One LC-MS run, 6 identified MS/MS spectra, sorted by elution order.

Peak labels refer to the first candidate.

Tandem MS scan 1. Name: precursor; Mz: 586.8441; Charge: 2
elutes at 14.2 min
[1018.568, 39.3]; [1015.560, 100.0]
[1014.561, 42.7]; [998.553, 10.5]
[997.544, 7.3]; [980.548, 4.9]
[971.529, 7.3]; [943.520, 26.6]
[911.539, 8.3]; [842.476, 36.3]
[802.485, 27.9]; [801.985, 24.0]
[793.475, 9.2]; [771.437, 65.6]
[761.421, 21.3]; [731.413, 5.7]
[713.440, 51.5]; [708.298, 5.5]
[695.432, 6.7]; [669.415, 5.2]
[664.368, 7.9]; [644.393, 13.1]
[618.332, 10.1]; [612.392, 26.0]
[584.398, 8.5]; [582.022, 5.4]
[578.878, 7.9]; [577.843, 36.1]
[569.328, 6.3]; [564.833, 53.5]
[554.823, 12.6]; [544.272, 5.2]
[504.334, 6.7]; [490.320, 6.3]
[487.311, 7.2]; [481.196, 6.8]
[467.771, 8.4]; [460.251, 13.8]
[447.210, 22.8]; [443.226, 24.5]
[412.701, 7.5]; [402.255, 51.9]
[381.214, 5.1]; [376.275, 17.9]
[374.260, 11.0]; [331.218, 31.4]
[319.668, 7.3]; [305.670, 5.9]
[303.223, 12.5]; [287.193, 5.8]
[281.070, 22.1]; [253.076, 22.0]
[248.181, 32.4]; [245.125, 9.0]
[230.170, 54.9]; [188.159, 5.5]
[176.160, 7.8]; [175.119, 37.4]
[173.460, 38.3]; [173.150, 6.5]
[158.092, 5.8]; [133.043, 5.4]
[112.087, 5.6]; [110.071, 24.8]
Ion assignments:
- y1+ +R, 175.119
- y4+ +PTS, 460.251
- y7+ +PLT, 771.437
- y8+ +A, 842.476
- b1+ +[TMT6plex]-T, 331.218
- b2+ +A, 402.255
- b4+ +PL, 612.392
- b5+ +T, 713.440
- b7+ +PT, 911.539
- y1-NH3+, 158.092
- y2-NH3+, 245.125
- y4-NH3+, 443.226
- y5-NH3+, 544.272
- b5-H2O+, 695.432
- a1+, 303.223
- a2+, 374.260
- a4+, 584.398
- prec-H2O++, 577.843
- immonium R-NH3, 112.087
- cleaved tag, 230.170
Candidate: [TMT6plex]-TAPLTPTSR (99%)
Calculated monoisotopic mass: 1171.6764 Da | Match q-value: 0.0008 | Protein's organism: Homo sapiens

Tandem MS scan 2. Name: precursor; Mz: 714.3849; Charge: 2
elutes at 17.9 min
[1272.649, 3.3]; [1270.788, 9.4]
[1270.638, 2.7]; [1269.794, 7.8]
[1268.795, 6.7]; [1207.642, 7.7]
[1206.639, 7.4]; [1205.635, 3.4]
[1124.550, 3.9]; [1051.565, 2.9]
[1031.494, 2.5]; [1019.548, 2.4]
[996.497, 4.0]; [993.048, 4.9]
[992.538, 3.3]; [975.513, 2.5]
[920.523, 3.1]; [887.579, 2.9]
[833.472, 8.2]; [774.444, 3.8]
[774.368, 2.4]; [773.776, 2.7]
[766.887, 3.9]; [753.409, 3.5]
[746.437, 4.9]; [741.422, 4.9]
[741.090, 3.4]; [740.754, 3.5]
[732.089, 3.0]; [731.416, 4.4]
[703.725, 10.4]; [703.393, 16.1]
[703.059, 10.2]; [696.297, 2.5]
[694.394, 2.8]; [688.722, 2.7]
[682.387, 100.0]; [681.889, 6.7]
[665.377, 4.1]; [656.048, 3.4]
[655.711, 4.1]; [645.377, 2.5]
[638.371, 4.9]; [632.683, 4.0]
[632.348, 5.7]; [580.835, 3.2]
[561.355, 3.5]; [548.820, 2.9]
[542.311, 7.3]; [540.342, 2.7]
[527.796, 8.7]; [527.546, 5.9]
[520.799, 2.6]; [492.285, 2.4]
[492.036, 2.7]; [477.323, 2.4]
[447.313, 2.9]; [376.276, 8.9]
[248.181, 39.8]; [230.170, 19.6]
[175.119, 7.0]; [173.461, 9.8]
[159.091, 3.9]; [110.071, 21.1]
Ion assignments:
- y1+ +K[TMT6plex], 376.276
- y2+ +T, 477.323
- y6+, 920.523
- y7+ +M, 1051.565
- b5-CH4SO+, 774.368
- prec-CH4SO++, 682.387
- cleaved tag, 230.170
Candidate: [TMT6plex]-M[Oxidation]MSNEITK[TMT6plex] (90%)
Calculated monoisotopic mass: 1426.7566 Da | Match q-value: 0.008 | Protein's organism: Homo sapiens

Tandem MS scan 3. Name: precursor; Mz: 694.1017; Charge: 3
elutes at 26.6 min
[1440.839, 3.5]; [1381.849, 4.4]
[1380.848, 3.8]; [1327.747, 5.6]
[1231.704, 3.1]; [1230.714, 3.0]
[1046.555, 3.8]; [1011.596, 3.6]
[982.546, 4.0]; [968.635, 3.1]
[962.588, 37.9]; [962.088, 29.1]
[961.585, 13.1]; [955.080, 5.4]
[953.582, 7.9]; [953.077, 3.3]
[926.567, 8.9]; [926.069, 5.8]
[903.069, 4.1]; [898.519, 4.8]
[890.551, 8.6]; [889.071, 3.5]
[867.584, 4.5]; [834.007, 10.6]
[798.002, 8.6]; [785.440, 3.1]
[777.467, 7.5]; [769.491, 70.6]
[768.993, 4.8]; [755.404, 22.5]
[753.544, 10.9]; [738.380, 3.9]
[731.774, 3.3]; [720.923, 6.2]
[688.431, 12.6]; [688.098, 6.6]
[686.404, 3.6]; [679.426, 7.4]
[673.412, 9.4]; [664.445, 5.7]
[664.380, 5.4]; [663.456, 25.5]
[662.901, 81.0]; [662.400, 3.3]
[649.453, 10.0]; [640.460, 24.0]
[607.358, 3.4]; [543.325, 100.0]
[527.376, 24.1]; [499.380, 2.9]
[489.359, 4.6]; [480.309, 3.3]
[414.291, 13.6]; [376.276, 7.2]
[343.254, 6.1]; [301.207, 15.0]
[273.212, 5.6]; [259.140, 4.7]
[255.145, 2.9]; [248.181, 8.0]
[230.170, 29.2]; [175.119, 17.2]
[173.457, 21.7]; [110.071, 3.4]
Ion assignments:
- y1+ +R, 175.119
- y5+, 543.325
- y7+ +PD, 755.404
- y9++ +TK[TMT6plex], 607.358
- y10+ +N, 1327.747
- y10++, 664.380
- y11+ +I, 1440.839
- y11++, 720.923
- y12++ +I, 777.467
- y13++ +L, 834.007
- y14++ +L, 890.551
- b1+ +[TMT6plex]-A, 301.207
- b2+ +L, 414.291
- b3+ +L, 527.376
- b4+ +I, 640.460
- b5+ +I, 753.544
- b6+ +N, 867.584
- b7+ +T, 968.635
- b8++ +K[TMT6plex], 663.456
- b10++ +PD, 769.491
- b11++ +G, 798.002
- b13++ +PI, 903.069
- y2-NH3+, 259.140
- y7-NH3+, 738.380
- a1+, 273.212
- a3+, 499.380
- prec-H2O+++, 688.098
- prec-NH3+++, 688.431
- cleaved tag, 230.170
Candidate: [TMT6plex]-ALLIINTK[TMT6plex]PDGPITR (99%)
Calculated monoisotopic mass: 2079.2822 Da | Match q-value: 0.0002 | Protein's organism: Homo sapiens

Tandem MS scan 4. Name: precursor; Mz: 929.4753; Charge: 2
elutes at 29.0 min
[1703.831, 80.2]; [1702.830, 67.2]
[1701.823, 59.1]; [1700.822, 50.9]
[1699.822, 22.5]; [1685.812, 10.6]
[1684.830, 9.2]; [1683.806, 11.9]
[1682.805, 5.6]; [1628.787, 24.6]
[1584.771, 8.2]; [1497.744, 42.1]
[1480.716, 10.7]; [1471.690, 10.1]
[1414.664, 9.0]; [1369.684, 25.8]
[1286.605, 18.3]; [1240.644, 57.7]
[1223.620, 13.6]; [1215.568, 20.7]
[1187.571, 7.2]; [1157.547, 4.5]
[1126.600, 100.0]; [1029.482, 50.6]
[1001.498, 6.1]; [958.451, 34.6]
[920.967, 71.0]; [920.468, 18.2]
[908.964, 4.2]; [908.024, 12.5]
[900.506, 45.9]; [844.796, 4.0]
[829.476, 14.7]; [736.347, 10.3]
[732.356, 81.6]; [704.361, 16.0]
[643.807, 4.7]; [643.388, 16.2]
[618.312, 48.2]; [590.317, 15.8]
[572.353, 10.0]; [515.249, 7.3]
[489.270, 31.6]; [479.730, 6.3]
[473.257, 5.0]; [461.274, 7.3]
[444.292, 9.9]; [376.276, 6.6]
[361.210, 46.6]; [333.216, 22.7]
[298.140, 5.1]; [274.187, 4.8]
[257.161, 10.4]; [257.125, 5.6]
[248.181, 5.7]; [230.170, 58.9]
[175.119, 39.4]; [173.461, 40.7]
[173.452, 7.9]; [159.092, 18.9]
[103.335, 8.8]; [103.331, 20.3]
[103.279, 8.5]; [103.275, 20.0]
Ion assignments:
- y1+ +R, 175.119
- y2+ +V, 274.187
- y4+ +GI, 444.292
- y5+ +Q, 572.353
- y6+ +A, 643.388
- y7+ +W, 829.476
- y8+ +A, 900.506
- y10+ +PE, 1126.600
- y11+ +N, 1240.644
- y12+ +E, 1369.684
- y13+ +Q, 1497.744
- b1+ +[TMT6plex]-M, 361.210
- b2+ +Q, 489.270
- b3+ +E, 618.312
- b4+ +N, 732.356
- b6+ +PE, 958.451
- b7+ +A, 1029.482
- b8+ +W, 1215.568
- b9+ +A, 1286.605
- b10+ +Q, 1414.664
- b11+ +G, 1471.690
- b12+ +I, 1584.771
- y2-NH3+, 257.161
- y11-NH3+, 1223.620
- y13-NH3+, 1480.716
- a1+, 333.216
- a2+, 461.274
- a3+, 590.317
- a4+, 704.361
- a7+, 1001.498
- a8+, 1187.571
- prec-H2O++, 920.468
- prec-NH3++, 920.967
- internal AQG, 257.125
- internal PEA, 298.140
- immonium W, 159.092
- cleaved tag, 230.170
Candidate: [TMT6plex]-MQENPEAWAQGIVR (99%)
Calculated monoisotopic mass: 1856.9406 Da | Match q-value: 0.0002 | Protein's organism: Homo sapiens

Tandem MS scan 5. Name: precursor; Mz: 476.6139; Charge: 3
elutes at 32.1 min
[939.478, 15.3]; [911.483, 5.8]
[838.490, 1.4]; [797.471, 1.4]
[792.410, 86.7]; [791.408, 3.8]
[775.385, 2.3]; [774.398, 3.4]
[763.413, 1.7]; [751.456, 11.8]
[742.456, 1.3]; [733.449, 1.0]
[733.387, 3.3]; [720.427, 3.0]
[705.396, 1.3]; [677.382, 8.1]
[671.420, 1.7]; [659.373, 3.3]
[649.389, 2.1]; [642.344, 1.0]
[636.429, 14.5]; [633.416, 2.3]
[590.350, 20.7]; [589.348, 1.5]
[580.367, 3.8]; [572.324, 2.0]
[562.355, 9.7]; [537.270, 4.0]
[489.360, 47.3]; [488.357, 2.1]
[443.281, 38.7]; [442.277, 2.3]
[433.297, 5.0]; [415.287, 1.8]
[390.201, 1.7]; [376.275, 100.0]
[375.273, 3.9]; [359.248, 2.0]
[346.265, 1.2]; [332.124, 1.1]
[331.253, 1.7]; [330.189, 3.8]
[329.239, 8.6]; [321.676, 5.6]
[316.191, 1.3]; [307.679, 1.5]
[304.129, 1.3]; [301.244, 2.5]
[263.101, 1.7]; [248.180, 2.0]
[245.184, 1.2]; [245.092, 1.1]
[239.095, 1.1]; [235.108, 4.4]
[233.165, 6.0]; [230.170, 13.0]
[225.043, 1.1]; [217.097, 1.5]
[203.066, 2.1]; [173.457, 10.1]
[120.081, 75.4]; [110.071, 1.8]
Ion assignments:
- y1+ +K[TMT6plex], 376.275
- y2+ +I, 489.360
- y2++, 245.184
- y3+ +F, 636.429
- y4+ +D, 751.456
- y5+ +S, 838.490
- b1+ +[TMT6plex]-V, 329.239
- b2+ +N, 443.281
- b3+ +F, 590.350
- b4+ +S, 677.382
- b5+ +D, 792.410
- b6+ +F, 939.478
- y1-NH3+, 359.248
- y4-H2O+, 733.449
- b4-H2O+, 659.373
- b5-H2O+, 774.398
- b5-NH3+, 775.385
- a1+, 301.244
- a2+, 415.287
- a3+, 562.355
- a4+, 649.389
- a6+, 911.483
- internal SD, 203.066
- internal FS-H2O, 217.097
- internal FS, 235.108
- internal DF, 263.101
- immonium F, 120.081
- cleaved tag, 230.170
Candidate: [TMT6plex]-VNFSDFIK[TMT6plex] (99%)
Calculated monoisotopic mass: 1426.8226 Da | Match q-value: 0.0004 | Protein's organism: Homo sapiens

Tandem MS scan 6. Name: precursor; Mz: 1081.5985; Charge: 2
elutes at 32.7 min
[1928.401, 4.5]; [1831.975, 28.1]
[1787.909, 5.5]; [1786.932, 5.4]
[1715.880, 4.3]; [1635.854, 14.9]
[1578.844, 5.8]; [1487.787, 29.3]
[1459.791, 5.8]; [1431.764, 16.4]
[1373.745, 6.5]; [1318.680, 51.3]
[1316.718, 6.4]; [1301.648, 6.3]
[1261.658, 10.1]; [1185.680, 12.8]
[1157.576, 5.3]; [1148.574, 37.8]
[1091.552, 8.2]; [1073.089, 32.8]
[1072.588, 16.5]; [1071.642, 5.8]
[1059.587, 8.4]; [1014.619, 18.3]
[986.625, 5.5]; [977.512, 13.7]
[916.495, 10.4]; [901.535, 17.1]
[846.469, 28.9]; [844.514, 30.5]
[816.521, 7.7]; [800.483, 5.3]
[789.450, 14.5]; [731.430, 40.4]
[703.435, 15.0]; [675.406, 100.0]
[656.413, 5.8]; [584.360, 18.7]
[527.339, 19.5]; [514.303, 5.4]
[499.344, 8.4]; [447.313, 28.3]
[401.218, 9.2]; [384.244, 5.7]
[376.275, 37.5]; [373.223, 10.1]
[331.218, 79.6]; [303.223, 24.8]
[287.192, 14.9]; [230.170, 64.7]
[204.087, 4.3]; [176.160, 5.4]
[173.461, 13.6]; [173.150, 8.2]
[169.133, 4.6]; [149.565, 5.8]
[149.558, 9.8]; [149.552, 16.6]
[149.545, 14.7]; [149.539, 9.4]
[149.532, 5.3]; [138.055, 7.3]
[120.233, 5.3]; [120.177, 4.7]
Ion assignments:
- y1+ +K[TMT6plex], 376.275
- y2+ +A, 447.313
- y4+ +PM, 675.406
- y5+ +N, 789.450
- y6+ +G, 846.469
- y7+ +M, 977.512
- y8+ +N, 1091.552
- y9+ +G, 1148.574
- y10+ +L, 1261.658
- y11+ +G, 1318.680
- y12+ +I, 1431.764
- y13+ +F, 1578.844
- y14+ +G, 1635.854
- y16+ +PV, 1831.975
- y16++, 916.495
- b1+ +[TMT6plex]-T, 331.218
- b3+ +PV, 527.339
- b4+ +G, 584.360
- b5+ +F, 731.430
- b6+ +I, 844.514
- b7+ +G, 901.535
- b8+ +L, 1014.619
- b9+ +G, 1071.642
- b10+ +N, 1185.680
- b11+ +M, 1316.718
- b12+ +G, 1373.745
- b13+ +N, 1487.787
- b15+ +PM, 1715.880
- b16+ +A, 1786.932
- y11-NH3+, 1301.648
- a1+, 303.223
- a3+, 499.344
- a5+, 703.435
- a6+, 816.521
- a8+, 986.625
- a13+, 1459.791
- prec-H2O++, 1072.588
- prec-NH3++, 1073.089
- internal PVGF, 401.218
- internal PVGFI, 514.303
- cleaved tag, 230.170
Candidate: [TMT6plex]-TPVGFIGLGNMGNPMAK[TMT6plex] (99%)
Calculated monoisotopic mass: 2161.1793 Da | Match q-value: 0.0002 | Protein's organism: Homo sapiens

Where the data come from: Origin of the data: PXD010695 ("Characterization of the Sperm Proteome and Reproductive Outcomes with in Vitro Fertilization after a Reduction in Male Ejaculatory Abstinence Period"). The sample originates from Homo sapiens. Conditions of this sample: material: sperm from semen; clinical group: normal. Proteins were proteolysed with trypsin. Data were collected with HCD fragmentation on Orbitrap Fusion.